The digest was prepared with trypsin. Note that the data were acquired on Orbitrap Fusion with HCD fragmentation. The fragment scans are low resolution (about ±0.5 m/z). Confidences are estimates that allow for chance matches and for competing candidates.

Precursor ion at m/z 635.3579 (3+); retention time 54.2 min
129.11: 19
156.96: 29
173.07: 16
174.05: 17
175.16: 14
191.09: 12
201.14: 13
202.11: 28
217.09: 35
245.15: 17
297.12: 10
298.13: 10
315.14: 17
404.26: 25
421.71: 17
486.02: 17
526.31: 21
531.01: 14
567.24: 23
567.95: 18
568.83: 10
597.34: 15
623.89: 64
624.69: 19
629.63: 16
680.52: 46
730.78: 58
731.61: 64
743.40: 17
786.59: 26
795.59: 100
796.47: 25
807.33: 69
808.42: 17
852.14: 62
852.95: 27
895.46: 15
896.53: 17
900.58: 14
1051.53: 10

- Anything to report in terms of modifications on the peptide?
  Nope.

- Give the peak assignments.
  a2: 174.05
b2: 202.11
b3-H2O: 297.12
b3: 315.14
y7++: 421.71
y8++: 486.02
y9++: 567.24
y10++: 623.89
y11++: 680.52
y12++: 730.78
a7: 743.40
y13-H2O++: 786.59
y13++: 795.59
y14++: 852.14
y15++: 895.46

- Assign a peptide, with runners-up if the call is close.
  NSLETLLYKPVDRVTR, high, 99%

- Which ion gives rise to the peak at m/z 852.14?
  The peak at m/z 852.14 belongs to y14++, i.e. the last 14 residues (LETLLYKPVDRVTR), charge 2+.

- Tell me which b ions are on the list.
  b2 and b3.

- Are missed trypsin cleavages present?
  The chain stayed uncut after R13, which makes 1.